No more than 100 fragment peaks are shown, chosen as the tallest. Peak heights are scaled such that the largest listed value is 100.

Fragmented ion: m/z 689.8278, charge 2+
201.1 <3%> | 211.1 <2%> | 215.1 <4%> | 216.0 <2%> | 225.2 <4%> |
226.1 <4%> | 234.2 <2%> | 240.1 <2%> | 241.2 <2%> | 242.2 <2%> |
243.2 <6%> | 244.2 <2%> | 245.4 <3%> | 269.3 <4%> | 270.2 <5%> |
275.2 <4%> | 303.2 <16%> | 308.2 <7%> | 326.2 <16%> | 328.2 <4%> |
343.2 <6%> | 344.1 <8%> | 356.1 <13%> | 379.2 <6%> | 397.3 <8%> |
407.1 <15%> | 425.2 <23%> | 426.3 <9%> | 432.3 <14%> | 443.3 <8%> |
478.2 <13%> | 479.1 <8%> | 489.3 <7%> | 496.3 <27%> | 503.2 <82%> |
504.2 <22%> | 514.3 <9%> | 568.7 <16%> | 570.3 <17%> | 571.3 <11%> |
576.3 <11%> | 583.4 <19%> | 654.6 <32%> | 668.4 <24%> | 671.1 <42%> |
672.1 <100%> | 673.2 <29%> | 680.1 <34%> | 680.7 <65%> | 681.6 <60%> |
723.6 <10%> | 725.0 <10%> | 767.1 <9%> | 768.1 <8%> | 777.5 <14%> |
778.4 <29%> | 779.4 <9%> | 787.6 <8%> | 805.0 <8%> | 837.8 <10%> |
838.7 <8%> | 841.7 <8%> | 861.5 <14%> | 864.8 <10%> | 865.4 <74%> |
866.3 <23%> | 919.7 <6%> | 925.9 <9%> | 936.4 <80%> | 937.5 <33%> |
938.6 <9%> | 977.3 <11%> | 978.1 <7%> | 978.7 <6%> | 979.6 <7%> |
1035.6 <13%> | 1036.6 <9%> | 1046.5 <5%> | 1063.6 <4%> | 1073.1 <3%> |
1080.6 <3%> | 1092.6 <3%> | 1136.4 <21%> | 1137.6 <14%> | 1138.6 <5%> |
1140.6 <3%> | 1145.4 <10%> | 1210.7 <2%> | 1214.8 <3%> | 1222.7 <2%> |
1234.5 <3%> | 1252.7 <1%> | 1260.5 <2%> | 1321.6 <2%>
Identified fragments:
mz,ion
234.2,y2 +SK
478.2,y4 +ED
778.4,y6 +NW
865.4,y7 +S
936.4,y8 +A
1035.6,y9 +V
1136.4,y10 +T
568.7,y10^2
243.2,b2 +EI
344.1,b3 +T
443.3,b4 +V
514.3,b5 +A
1145.4,b10
225.2,b2-H2O
326.2,b3-H2O
425.2,b4-H2O
496.3,b5-H2O
583.4,b6-H2O
215.1,a2
680.7,parent-H2O^2
426.3,b4-H2O iso1
779.4,y6 iso1
866.3,y7 iso1
937.5,y8 iso1
1036.6,y9 iso1
1137.6,y10 iso1
Peptide: EITVASNWEDSK
P(correct): 99%
PTMs: none; Elemental formula: C59H91N15O23; Precursor mass error: -0.1 ppm; Intensity explained: 40%; Cleavages seen: 7 of 11

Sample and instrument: Organism: Arabidopsis thaliana. The peptides result from digestion with trypsin. MS instrument: LTQ Orbitrap Velos. MS2 resolution: low (0.5 m/z tolerance).